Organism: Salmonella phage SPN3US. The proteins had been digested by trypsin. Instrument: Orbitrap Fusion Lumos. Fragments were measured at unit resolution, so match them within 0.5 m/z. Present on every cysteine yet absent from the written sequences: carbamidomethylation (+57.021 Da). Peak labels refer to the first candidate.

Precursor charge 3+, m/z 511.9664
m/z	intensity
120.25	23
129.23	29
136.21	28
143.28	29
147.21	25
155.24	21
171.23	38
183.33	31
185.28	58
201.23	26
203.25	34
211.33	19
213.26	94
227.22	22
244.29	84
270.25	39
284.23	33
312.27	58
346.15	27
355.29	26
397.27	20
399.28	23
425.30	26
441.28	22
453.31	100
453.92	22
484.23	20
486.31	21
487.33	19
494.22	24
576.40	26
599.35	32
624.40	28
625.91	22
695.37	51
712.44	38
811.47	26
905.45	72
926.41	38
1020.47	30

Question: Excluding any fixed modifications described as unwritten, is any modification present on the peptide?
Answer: No.

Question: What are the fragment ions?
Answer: y(1)-H2O at 129.23, y(1) at 147.21, b(2) at 171.23, y(4)^2 at 244.29, y(7)^3 at 270.25, b(3) at 284.23, y(8)^2 at 453.31, a(5) at 486.31, y(10)^2 at 576.40, y(5) at 624.40, y(11)^2 at 625.91, y(6) at 695.37, y(8) at 905.45, y(9) at 1020.47

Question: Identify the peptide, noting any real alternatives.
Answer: LGIVMDPIAHINIK
P(correct): 99%
Competing matches: -

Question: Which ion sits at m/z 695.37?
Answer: The identity of the m/z 695.37 peak is y(6): the last 6 residues (AHINIK), charge 1+.

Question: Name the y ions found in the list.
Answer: y1, y4, y5, y6, y7, y8, y9, y10 and y11.

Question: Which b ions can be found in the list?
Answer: b2 and b3.